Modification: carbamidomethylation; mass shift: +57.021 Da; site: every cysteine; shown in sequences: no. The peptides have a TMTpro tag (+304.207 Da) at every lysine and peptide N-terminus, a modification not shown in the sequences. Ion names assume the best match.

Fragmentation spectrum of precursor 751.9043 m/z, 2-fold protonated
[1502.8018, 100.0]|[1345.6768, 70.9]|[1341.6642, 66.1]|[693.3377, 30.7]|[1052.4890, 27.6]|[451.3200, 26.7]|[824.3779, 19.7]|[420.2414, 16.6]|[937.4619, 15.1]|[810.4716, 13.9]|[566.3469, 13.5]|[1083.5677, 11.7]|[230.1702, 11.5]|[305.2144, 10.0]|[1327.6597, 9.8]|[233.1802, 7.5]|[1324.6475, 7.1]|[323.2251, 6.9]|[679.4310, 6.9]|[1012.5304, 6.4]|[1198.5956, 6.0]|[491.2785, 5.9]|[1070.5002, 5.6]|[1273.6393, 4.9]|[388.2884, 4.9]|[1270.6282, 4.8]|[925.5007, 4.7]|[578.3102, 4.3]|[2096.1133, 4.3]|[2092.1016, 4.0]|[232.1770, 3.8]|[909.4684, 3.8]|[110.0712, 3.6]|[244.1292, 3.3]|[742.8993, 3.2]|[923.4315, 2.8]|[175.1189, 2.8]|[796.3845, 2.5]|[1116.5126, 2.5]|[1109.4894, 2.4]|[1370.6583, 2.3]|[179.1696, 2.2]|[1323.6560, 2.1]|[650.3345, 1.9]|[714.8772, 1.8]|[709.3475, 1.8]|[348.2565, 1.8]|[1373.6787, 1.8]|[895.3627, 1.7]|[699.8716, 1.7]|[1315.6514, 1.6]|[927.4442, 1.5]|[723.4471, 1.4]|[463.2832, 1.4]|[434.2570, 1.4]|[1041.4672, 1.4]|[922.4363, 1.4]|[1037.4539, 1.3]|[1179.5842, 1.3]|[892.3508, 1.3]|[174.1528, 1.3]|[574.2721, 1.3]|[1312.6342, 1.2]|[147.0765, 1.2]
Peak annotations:
451.3200	y1 +K
566.3469	y2 +D
679.4310	y3 +I
810.4716	y4 +M
925.5007	y5 +D
1012.5304	y6 +S
1083.5677	y7 +A
420.2414	b1 +N(deam)
491.2785	b2 +A
578.3102	b3 +S
693.3377	b4 +D
824.3779	b5 +M
937.4619	b6 +I
1052.4890	b7 +D
463.2832	a2
796.3845	a5
909.4684	a6
742.8993	prec-18(2+)
1502.8018	prec
305.2144	whole tag
Suggested sequence: N(deam)ASDMIDK
Posterior probability: 99%
Mods: deamidation on N1; Formula: C51[13C]14H109N11[15N]4O22S; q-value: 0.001

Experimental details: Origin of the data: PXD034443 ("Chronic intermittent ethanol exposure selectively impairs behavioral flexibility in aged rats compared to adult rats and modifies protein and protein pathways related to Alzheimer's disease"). This sample is of Rattus norvegicus origin. Sample conditions: material: hippocampus; time: aged (70 weeks old at start); tmt mix: ethanol gavage and water gavage rats; fraction: 16. The protease used was trypsin. Spectra from Q Exactive HF.